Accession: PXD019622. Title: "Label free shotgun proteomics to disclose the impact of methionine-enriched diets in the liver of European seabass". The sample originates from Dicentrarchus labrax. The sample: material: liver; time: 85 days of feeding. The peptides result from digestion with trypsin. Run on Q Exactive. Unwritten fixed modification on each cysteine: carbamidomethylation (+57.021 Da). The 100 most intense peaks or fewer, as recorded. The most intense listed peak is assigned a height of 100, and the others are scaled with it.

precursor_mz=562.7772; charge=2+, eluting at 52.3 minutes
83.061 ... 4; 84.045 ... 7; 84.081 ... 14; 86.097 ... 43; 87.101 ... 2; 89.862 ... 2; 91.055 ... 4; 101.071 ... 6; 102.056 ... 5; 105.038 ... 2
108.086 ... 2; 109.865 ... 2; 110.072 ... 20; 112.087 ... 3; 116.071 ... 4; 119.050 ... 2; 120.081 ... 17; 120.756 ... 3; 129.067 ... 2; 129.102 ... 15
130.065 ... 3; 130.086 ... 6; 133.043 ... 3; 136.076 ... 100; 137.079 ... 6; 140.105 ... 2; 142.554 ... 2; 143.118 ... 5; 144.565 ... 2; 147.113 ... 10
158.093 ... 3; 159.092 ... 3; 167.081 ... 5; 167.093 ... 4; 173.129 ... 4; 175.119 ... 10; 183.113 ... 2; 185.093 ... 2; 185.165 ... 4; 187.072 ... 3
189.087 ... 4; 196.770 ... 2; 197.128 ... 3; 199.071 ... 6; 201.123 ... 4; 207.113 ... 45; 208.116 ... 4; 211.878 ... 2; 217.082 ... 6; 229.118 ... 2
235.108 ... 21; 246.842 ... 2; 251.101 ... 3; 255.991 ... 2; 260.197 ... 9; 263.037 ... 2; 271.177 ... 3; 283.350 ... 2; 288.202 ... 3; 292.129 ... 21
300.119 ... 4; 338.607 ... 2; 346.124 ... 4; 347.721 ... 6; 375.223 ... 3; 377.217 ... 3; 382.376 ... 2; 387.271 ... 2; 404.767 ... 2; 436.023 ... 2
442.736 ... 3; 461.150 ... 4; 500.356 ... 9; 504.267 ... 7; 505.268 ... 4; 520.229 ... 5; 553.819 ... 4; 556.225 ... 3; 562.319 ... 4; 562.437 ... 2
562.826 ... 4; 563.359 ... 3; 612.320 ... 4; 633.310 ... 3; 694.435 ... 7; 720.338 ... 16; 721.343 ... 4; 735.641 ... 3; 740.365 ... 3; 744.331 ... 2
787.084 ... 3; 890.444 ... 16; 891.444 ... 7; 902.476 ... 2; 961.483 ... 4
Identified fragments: 147.113 [y1 +K] | 260.197 [y2 +L] | 375.223 [y3 +D] | 504.267 [y4 +E] | 633.310 [y5 +E] | 720.338 [y6 +S] | 890.444 [y8 +GL] | 961.483 [y9 +A] | 235.108 [b2 +YA] | 292.129 [b3 +G] | 129.102 [y1-H2O] | 130.086 [y1-NH3] | 207.113 [a2] | 101.071 [int AG-CO] | 129.067 [int AG] | 173.129 [int LS-CO] | 183.113 [int LS-H2O] | 189.087 [int SE-CO] | 199.071 [int SE-H2O] | 201.123 [int LS] | 217.082 [int SE] | 229.118 [int DL] | 346.124 [int SEE] | 461.150 [int SEED] | 84.045 [E-H2O immonium] | 84.081 [K-NH3 immonium] | 86.097 [L/I immonium] | 102.056 [E immonium] | 136.076 [Y immonium] | 87.101 [L/I immonium M+1] | 137.079 [Y immonium M+1] | 208.116 [a2 M+1] | 505.268 [y4 M+1] | 721.343 [y6 M+1] | 891.444 [y8 M+1]
Shortlist:
1. YAGLSEEDLK [high, 99%]
Backbone bonds with an ion: 9 of 9
Protein's organism: Dicentrarchus labrax
Measured neutral mass: 1123.540 Da
Order taken from the database: none